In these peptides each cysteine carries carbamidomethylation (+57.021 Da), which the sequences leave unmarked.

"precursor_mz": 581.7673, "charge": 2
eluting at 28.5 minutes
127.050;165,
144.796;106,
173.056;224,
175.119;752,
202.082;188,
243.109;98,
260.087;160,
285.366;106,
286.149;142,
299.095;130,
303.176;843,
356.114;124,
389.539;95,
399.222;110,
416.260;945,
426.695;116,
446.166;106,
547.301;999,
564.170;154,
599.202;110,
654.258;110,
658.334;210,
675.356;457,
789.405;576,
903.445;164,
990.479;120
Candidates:
* GDSNNQMLQR (prob. 0.99)
Mods: none | Formula: C44H75N17O18S | Error: +0.3 ppm | Cleavages seen: 8 of 9 | From protein: Threonine--tRNA ligase (thrS, A0ABM5LZS5) | Position in protein: 210-219 | Organism: Bacillus atrophaeus | Measured neutral mass: 1161.520 Da
Fragment annotation: 175.119 y1; 303.176 y2; 416.260 y3; 547.301 y4; 675.356 y5; 789.405 y6; 903.445 y7; 990.479 y8; 173.056 b2; 260.087 b3; 286.149 y2-NH3; 658.334 y5-NH3; 599.202 b6-NH3; 202.082 internal SN; 243.109 internal NQ

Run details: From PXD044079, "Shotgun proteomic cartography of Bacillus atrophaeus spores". Species sampled: Bacillus atrophaeus ATCC 9372. enzyme=trypsin. MS used: Q Exactive HF.